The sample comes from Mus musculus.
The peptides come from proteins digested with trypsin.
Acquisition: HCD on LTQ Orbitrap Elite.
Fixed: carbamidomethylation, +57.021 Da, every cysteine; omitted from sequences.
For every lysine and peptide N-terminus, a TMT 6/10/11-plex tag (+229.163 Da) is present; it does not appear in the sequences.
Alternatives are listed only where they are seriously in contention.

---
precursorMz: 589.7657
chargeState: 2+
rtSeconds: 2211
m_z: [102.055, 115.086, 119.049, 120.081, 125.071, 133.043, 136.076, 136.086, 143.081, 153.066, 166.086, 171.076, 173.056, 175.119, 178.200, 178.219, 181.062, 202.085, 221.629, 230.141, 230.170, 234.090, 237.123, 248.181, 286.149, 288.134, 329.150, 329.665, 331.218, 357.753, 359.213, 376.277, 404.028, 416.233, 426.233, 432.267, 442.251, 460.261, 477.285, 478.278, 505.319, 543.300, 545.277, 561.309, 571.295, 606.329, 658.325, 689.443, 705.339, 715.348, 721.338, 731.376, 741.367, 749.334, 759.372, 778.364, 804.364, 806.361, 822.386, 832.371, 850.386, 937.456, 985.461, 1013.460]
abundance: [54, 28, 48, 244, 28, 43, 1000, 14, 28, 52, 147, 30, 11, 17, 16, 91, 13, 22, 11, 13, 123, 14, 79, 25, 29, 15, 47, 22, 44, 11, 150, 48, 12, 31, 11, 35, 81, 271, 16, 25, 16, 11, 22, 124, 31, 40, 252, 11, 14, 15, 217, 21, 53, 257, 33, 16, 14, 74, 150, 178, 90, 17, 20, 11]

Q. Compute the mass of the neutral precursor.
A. A neutral mass of 1177.517 Da follows from (m/z − 1.00728) × 2.

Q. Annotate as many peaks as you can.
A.
| m/z | ion |
|---|---|
| 166.086 | y1 |
| 329.150 | y2 |
| 359.213 | b1 |
| 460.261 | b2 |
| 749.334 | b4 |
| 850.386 | b5 |
| 442.251 | b2-H2O |
| 571.295 | b3-H2O |
| 832.371 | b5-H2O |
| 331.218 | a1 |
| 432.267 | a2 |
| 561.309 | a3 |
| 721.338 | a4 |
| 822.386 | a5 |
| 102.055 | imm E |
| 120.081 | imm F |
| 133.043 | imm C(cam) |
| 136.076 | imm Y |
| 230.170 | tag ion |

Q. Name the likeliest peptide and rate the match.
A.
- ETECTYF (prob. 0.95)

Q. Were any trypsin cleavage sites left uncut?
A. Missed sites: 0.

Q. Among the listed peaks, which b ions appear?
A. b1, b2, b4 and b5.